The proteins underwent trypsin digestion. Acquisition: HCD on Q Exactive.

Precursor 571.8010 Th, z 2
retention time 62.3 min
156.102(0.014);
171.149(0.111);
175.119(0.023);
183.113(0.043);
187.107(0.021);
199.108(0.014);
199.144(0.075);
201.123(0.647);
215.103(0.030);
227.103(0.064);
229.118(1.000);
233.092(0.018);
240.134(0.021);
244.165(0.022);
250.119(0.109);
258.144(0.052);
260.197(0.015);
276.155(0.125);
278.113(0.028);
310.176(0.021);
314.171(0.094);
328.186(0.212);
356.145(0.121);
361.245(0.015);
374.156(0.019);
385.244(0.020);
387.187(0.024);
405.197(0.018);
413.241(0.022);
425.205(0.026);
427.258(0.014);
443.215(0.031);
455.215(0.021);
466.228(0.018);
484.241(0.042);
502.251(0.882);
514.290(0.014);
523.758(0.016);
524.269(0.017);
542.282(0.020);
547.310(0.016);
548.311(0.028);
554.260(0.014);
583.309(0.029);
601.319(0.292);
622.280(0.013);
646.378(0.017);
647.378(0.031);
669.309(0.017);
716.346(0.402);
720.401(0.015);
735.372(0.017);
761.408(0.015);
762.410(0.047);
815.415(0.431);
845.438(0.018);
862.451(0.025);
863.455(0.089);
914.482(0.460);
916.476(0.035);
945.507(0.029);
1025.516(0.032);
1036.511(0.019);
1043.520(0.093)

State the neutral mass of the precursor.
Evaluating 2 × (m/z − 1.00728) gives 1141.587 Da.

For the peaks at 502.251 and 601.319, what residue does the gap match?
Gap: 99.068 | Match: valine (V) | Residue mass: 99.068

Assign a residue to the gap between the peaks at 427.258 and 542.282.
The separation is 115.024, consistent with aspartate (D) at residue mass 115.027.

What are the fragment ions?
{"276.155": "y2", "405.197": "y3", "502.251": "y4", "601.319": "y5", "716.346": "y6", "815.415": "y7", "914.482": "y8", "1043.520": "y9", "229.118": "b2", "328.186": "b3", "427.258": "b4", "542.282": "b5", "258.144": "y2-H2O", "387.187": "y3-H2O", "484.241": "y4-H2O", "583.309": "y5-H2O", "1025.516": "y9-H2O", "310.176": "b3-H2O", "524.269": "b5-H2O", "201.123": "a2", "514.290": "a5", "171.149": "VV-CO internal", "187.107": "VD-CO internal", "199.108": "PE-CO internal", "199.144": "VV internal", "215.103": "VD internal", "227.103": "PE internal", "314.171": "VVD internal", "356.145": "PEE internal", "413.241": "VVDV internal", "443.215": "EVVD internal", "455.215": "VPEE internal"}

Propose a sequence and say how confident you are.
#1 VEVVDVPEEK (99%)

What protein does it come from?
Polyribonucleotide nucleotidyltransferase (pnp, O66593), residues 556 to 565.

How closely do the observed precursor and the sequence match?
Expected m/z 571.8006; deviation +0.7 ppm.

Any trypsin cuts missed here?
Zero.

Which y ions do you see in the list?
y2, y3, y4, y5, y6, y7, y8 and y9.